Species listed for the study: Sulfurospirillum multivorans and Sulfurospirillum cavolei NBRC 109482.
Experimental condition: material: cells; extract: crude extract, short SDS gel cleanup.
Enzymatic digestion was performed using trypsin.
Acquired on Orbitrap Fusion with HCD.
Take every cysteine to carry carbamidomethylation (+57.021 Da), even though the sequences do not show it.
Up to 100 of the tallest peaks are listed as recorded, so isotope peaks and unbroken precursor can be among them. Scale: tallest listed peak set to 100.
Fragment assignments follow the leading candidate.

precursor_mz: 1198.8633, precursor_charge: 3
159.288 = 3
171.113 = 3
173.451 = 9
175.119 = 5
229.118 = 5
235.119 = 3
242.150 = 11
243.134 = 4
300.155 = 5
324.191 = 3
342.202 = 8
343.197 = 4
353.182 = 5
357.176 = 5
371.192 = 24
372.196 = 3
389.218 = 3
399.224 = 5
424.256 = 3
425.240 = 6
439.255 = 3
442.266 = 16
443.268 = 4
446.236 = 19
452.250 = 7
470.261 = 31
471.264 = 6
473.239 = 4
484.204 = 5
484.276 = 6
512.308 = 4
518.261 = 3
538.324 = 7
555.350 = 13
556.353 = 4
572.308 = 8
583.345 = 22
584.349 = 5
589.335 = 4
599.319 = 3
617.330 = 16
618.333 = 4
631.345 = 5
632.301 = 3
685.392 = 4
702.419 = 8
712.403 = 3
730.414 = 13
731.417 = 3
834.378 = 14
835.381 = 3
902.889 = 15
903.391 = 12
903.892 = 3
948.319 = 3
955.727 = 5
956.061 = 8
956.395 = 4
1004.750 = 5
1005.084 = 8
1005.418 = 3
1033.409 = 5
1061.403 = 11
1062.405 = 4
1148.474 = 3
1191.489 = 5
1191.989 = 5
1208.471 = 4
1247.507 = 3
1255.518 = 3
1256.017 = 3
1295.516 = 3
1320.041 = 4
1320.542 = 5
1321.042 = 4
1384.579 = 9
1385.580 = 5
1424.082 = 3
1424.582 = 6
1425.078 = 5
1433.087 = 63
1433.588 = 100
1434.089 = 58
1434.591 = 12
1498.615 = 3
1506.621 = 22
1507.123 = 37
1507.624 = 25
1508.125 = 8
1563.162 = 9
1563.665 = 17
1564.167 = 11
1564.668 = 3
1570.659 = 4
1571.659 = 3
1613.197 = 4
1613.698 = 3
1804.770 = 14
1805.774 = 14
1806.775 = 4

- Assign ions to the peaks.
  175.119 y1 | 446.236 y4 | 632.301 y6 | 834.378 y8 | 1384.579 y14 | 1570.659 y15 | 1804.770 y17 | 902.889 y17²⁺ | 1191.489 y22²⁺ | 1255.518 y23²⁺ | 1320.041 y24²⁺ | 1433.087 y26²⁺ | 1506.621 y27²⁺ | 1563.162 y28²⁺ | 242.150 b3 | 371.192 b4 | 470.261 b5 | 583.345 b6 | 730.414 b7 | 1424.082 y26-H2O²⁺ | 1424.582 y26-NH3²⁺ | 353.182 b4-H2O | 452.250 b5-H2O | 712.403 b7-H2O | 343.197 a4 | 442.266 a5 | 555.350 a6 | 702.419 a7 | 171.113 internal GI | 229.118 internal EV | 235.119 internal PH | 243.134 internal IE | 300.155 internal GIE | 324.191 internal IEV-H2O | 342.202 internal IEV | 399.224 internal GIEV | 484.204 internal PEEQ | 372.196 b4 isotope | 443.268 a5 isotope | 471.264 b5 isotope | 556.353 a6 isotope | 584.349 b6 isotope | 731.417 b7 isotope | 835.381 y8 isotope | 903.391 y17²⁺ isotope | 903.892 y17²⁺ 2nd isotope | 1191.989 y22²⁺ isotope | 1256.017 y23²⁺ isotope | 1320.542 y24²⁺ isotope | 1321.042 y24²⁺ 2nd isotope | 1385.580 y14 isotope | 1425.078 y26-NH3²⁺ isotope | 1433.588 y26²⁺ isotope | 1434.089 y26²⁺ 2nd isotope | 1434.591 y26²⁺ 3rd isotope | 1507.123 y27²⁺ isotope | 1507.624 y27²⁺ 2nd isotope | 1508.125 y27²⁺ 3rd isotope | 1563.665 y28²⁺ isotope | 1564.167 y28²⁺ 2nd isotope | 1564.668 y28²⁺ 3rd isotope | 1571.659 y15 isotope | 1805.774 y17 isotope | 1806.775 y17 2nd isotope

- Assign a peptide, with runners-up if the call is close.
  * AGIEVLFPEEQSCCGIPHWGSGSFDMAADAAER (high, 99%)

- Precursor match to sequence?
  Against the calculated m/z of 1198.8623, the error is +0.9 ppm.